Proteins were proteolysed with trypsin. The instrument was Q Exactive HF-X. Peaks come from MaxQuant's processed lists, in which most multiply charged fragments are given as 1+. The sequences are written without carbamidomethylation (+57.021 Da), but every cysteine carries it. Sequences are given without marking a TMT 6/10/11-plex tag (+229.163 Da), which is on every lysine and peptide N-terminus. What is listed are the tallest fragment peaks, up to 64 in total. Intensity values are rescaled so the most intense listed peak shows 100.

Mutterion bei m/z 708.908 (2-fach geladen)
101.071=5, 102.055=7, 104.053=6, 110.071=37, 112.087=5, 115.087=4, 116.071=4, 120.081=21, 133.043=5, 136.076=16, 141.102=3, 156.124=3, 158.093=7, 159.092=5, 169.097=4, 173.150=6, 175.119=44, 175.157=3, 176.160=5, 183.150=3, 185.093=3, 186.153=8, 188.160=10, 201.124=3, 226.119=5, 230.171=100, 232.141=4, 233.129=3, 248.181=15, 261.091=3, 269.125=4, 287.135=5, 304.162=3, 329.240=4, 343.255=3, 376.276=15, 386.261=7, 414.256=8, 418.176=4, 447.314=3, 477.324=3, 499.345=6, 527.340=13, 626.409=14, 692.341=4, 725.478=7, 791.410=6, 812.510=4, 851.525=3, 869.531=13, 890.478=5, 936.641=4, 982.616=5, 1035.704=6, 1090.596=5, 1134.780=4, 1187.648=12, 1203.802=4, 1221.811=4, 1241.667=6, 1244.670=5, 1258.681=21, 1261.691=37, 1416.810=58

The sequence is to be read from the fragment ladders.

In neutral form, the 2+ precursor at m/z 708.908 has a mass of 1415.801 Da.

The y ladder begins at 19.018 (water plus a proton) and is read from the C-terminus:
y1 175.119: +156.101 = R
y2 304.162: +129.043 = E
y? 692.341: +388.179 = an unresolved gap
y? 791.410: +99.069 = V
y? 890.478: +99.068 = V
y? 1090.596: +200.118 = a gap that may be L/I + S, or T + V (this step gives no order)
How far from the last y ion to MH+? 326.21 = P with the terminal +229.16

b ions read from the N-terminal end; the starting point is a proton (1.007):
b2 414.256: +413.249 = a gap that may be P + S, after taking off the terminal +229.16 (this step gives no order)
b3 527.340: +113.084 = L/I
b4 626.409: +99.069 = V
b5 725.478: +99.069 = V
b6 812.510: +87.032 = S
b7 869.531: +57.021 = G
b8 982.616: +113.085 = L/I
Mass difference, last b ion to MH+ minus H2O: 416.18 = an unresolved gap

Joining the ladders at b 414.256 and y 1090.596: 87.04 = S
Joining the ladders at b 982.616 and y 304.162: 131.04 = M

The matched peptide is PSLVVSGIMER, calculated mass 1415.801 Da. Note that the steps do not separate L from I.

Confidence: confident
Identified fragments:
102.055: immonium E
104.053: immonium M
112.087: immonium R-NH3
158.093: y1-NH3
175.119: y1
230.171: whole tag
287.135: y2-NH3
304.162: y2
386.261: a2
414.256: b2
418.176: y3-NH3
499.345: a3
527.340: b3
626.409: b4
692.341: y6
725.478: b5
791.410: y7
812.510: b6
851.525: b7-H2O
869.531: b7
890.478: y8
982.616: b8
1090.596: y10
1416.810: precursor